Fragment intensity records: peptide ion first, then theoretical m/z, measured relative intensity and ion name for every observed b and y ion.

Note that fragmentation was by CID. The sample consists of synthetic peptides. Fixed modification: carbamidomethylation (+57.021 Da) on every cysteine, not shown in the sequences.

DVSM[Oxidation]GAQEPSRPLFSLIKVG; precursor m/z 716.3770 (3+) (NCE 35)
215.103 4 b2
265.189 1 y5^2
302.135 3 b3
303.203 3 y3
382.239 1 y7^2
416.287 3 y4
449.170 3 b4
487.308 5 y9^2
506.192 3 b5
529.371 6 y5
565.358 7 y10^2
577.229 9 b6
587.761 9 b11^2
616.403 24 y6
636.288 5 b12^2
657.401 57 y12^2
692.830 10 b13^2
705.287 13 b7
721.922 3 y13^2
763.471 7 y7
766.364 9 b14^2
785.951 37 y14^2
809.880 7 b15^2
821.470 19 y15^2
834.330 13 b8
849.981 100 y16^2
866.422 6 b16^2
876.555 3 y8
922.964 36 b17^2
923.498 36 y17^2
931.383 4 b9
967.014 68 y18^2
973.608 10 y9
987.012 7 b18^2
1016.548 2 y19^2
1018.415 1 b10
1036.546 3 b19^2
1129.709 2 y10
1174.516 2 b11
1313.794 1 y12
1384.653 1 b13
1618.753 1 b15
1731.837 1 b16
1844.921 1 b17

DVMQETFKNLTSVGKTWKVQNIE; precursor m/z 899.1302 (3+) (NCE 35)
261.145 2 y2
346.143 6 b3
375.187 5 y3
474.202 9 b4
490.231 5 b8^2
503.246 13 y4
509.272 3 y8^2
547.253 13 b9^2
573.319 10 y9^2
601.830 22 y10^2
602.314 22 y5
603.244 34 b5
651.364 7 y11^2
654.319 32 b11^2
694.880 14 y12^2
697.835 14 b12^2
704.292 15 b6
730.409 43 y6
745.404 15 y13^2
747.369 10 b13^2
775.880 19 b14^2
801.946 21 y14^2
839.927 11 b15^2
851.360 63 b7
858.968 36 y15^2
890.451 40 b16^2
916.489 39 y7
923.015 28 y16^2
979.455 11 b8
983.491 27 b17^2
996.549 30 y17^2
1017.536 73 y8
1047.073 42 y18^2
1047.538 100 b18^2
1093.498 39 b9
1097.072 76 b19^2
1111.594 83 y19^2
1145.631 22 y9
1161.102 58 b20^2
1175.624 36 y20^2
1202.653 50 y10
1206.582 28 b10
1218.123 17 b21^2
1241.144 57 y21^2
1274.665 15 b22^2
1290.678 6 y22^2
1301.721 6 y11
1307.630 17 b11
1388.753 11 y12
1394.662 9 b12
1489.801 5 y13
1493.730 20 b13
1550.752 8 b14
1602.885 1 y14
1678.847 3 b15
1716.928 1 y15
1779.895 1 b16

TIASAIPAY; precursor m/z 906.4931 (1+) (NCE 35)
253.118 1 y2
286.176 1 b3
350.171 19 y3
373.208 1 b4
444.245 15 b5
463.255 8 y4
534.292 1 y5
557.329 100 b6
621.324 1 y6
654.382 3 b7
692.361 3 y7
725.419 16 b8
805.445 1 y8

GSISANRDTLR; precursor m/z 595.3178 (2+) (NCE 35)
175.119 7 y1
258.145 1 b3
288.203 3 y2
330.693 1 y5^2
345.177 7 b4
387.714 1 y6^2
389.251 71 y3
401.196 1 b8^2
416.214 1 b5
423.233 2 y7^2
451.720 1 b9^2
466.749 5 y8^2
504.278 6 y4
508.262 1 b10^2
523.291 5 y9^2
530.257 4 b6
660.379 1 y5
686.358 4 b7
774.422 1 y6
801.385 100 b8
845.459 1 y7
902.433 8 b9
932.491 2 y8
1015.517 22 b10

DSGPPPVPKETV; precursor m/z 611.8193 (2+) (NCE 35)
203.066 1 b2
219.134 6 y2
260.088 1 b3
348.177 1 y3
357.140 5 b4
385.226 1 y7^2
433.753 4 y8^2
438.235 1 b9^2
454.193 4 b5
476.271 3 y4
482.279 30 y9^2
502.756 3 b10^2
510.790 24 y10^2
551.246 1 b6
553.280 100 b11^2
554.306 20 y11^2
573.324 76 y5
650.314 43 b7
672.393 1 y6
747.367 2 b8
769.445 9 y7
866.498 14 y8
875.462 2 b9
963.551 1 y9
1004.505 14 b10
1020.572 1 y10
1105.552 5 b11
1107.604 1 y11

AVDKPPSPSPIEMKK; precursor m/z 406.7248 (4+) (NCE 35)
136.088 1 y3^3
138.108 1 y2^2
147.113 2 y1
171.113 64 b2
179.102 1 y4^3
203.628 3 y3^2
249.147 2 y6^3
256.147 1 b5^2
268.149 2 y4^2
275.208 2 y2
278.158 2 y7^3
286.140 16 b3
304.674 8 b6^2
310.509 26 y8^3
324.691 3 y5^2
339.520 4 y9^3
373.217 17 y6^2
396.716 1 b8^2
406.248 1 y3
414.235 2 b4
416.733 2 y7^2
440.232 3 b9^2
446.920 32 y12^3
465.260 47 y8^2
488.759 5 b10^2
493.262 2 b14^3
508.776 10 y9^2
511.287 1 b5
518.285 60 y14^3
535.291 10 y4
545.301 4 b11^2
557.302 7 y10^2
605.829 100 y11^2
608.340 1 b6
609.822 2 b12^2
648.375 3 y5
675.342 1 b13^2
695.372 3 b7
727.390 1 y13^2
739.390 1 b14^2
745.428 8 y6
776.924 1 y14^2
792.425 1 b8
832.460 1 y7
879.457 1 b9
929.512 1 y8
976.510 1 b10
1016.544 1 y9

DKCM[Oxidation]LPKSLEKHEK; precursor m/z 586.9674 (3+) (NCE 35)
207.111 1 y3^2
244.129 7 b2
271.158 1 y4^2
276.101 6 b4^2
276.155 6 y2
332.643 1 b5^2
335.680 1 y5^2
381.170 2 b6^2
392.222 2 y6^2
404.160 5 b3
413.214 19 y3
435.738 12 y7^2
445.217 2 b7^2
488.733 7 b8^2
499.785 7 y8^2
541.309 15 y4
548.311 93 y9^2
604.854 6 y10^2
609.797 9 b10^2
664.279 15 b5
670.352 16 y5
673.844 25 b11^2
678.371 16 y11^2
742.373 11 b12^2
758.387 100 y12^2
761.332 5 b6
783.436 11 y6
806.895 59 b13^2
822.434 1 y13^2
870.468 15 y7
889.427 5 b7
976.459 2 b8
998.563 1 y8
1089.543 1 b9
1095.616 3 y9
1208.700 1 y10
1218.586 2 b10
1346.681 1 b11

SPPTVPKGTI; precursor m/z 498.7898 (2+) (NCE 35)
185.092 23 b2
233.150 2 y2
258.163 1 y5^2
282.145 5 b3
290.171 1 y3
307.697 1 y6^2
354.208 1 b7^2
358.221 1 y7^2
383.193 8 b4
406.747 94 y8^2
418.266 1 y4
455.274 32 y9^2
482.261 20 b5
515.319 35 y5
579.314 1 b6
614.387 9 y6
707.409 1 b7
715.435 11 y7
764.430 1 b8
812.488 100 y8
865.478 3 b9
909.540 1 y9

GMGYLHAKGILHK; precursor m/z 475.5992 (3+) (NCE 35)
147.113 1 y1
189.069 10 b2
199.132 1 y3^2
246.091 2 b3
255.674 1 y4^2
284.172 1 y2
284.184 1 y5^2
330.152 1 b6^2
348.232 1 y6^2
365.671 1 b7^2
383.750 1 y7^2
397.256 1 y3
409.154 1 b4
429.718 2 b8^2
452.280 4 y8^2
458.229 7 b9^2
508.822 9 y9^2
510.340 1 y4
522.238 1 b5
567.361 2 y5
590.353 5 y10^2
618.864 100 y11^2
639.842 4 b12^2
659.297 1 b6
684.384 1 y12^2
695.456 1 y6
730.334 1 b7
766.493 1 y7
858.429 1 b8
903.552 1 y8
915.451 1 b9
1028.535 1 b10
1141.619 1 b11